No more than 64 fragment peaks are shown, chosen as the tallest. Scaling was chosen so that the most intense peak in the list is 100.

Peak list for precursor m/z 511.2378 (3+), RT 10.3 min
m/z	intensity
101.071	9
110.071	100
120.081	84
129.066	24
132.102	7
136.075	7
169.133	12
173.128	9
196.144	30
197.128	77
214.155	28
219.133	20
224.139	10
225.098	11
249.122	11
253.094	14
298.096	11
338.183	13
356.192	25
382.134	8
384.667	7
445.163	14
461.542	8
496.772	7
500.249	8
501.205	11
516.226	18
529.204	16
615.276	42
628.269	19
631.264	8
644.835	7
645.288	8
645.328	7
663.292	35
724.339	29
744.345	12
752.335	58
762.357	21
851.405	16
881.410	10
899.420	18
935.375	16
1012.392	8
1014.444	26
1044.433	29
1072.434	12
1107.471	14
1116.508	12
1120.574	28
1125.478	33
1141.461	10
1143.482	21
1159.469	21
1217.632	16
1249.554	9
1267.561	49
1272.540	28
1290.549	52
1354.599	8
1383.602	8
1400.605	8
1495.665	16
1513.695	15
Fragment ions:
132.10  y(1)
219.13  y(2)
356.19  y(3)
516.23  y(4)
663.29  y(5)
762.36  y(6)
899.42  y(7)
1014.44  y(8)
1143.48  y(9)
1290.55  y(10)
1400.61  b(11)
338.18  y(3)-H2O
645.29  y(5)-H2O
744.35  y(6)-H2O
881.41  y(7)-H2O
1125.48  y(9)-H2O
1272.54  y(10)-H2O
224.14  b(2)-H2O
500.25  b(4)-H2O
615.28  b(5)-H2O
752.34  b(6)-H2O
851.41  b(7)-H2O
1159.47  b(9)-NH3
101.07  a(1)
214.16  a(2)
225.10  int. HS
253.09  int. DH
298.10  int. C(+57.02)H
382.13  int. EDH
445.16  int. FC(+57.02)H
529.20  int. FEDH
110.07  imm H
120.08  imm F
Sequences that fit: {"QIFEDHVFC(+57.02)HSL": "confident"}
Modifications: carbamidomethylation on C9
Theoretical neutral mass: 1530.6925 Da
Precursor mass error: -0.6 ppm
Intensity explained: 61%
Bond coverage: 10 of 11
Measured neutral mass: 1530.692 Da
Order not shown by the fragments: Q1-I2

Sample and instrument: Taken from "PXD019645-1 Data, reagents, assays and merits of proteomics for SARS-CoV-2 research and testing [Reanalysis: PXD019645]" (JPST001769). Proteins were cut into peptides with trypsin. Measured on Orbitrap Fusion Lumos.